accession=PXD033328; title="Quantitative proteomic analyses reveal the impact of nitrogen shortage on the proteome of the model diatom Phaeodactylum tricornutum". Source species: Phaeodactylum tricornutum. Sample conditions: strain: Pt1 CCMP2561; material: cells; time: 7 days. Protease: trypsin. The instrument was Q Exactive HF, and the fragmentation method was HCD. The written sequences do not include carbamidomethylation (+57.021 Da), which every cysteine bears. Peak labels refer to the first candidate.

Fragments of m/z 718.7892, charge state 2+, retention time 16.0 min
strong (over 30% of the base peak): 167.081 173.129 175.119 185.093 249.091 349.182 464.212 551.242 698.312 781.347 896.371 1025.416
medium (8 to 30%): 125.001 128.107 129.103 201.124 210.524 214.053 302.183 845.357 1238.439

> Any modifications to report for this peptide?
The answer is yes: oxidation on M3 and oxidation on M6.

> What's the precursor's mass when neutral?
1435.564 Da = 2 × (m/z − 1.00728).

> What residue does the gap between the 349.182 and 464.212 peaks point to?
A difference of 115.030 is observed; it matches aspartate (D), residue mass 115.027.

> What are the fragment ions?
175.119: y1, 349.182: y3, 464.212: y4, 551.242: y5, 698.312: y6, 845.357: y7, 201.124: b2, 781.347: y7-CH4SO, 896.371: y8-CH4SO, 1025.416: y9-CH4SO, 173.129: a2, 249.091: internal TM[Oxidation]

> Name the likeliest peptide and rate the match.
VTM[Oxidation]EDM[Oxidation]FSDSSR (confidence 99%)

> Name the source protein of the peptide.
Uncharacterized protein (PTTT1_LOCUS46718, A0A8J9TLJ4), residues 114 to 125.

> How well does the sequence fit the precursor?
That is an error of +3.0 ppm, since the calculated m/z is 718.7870.

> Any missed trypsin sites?
There are none.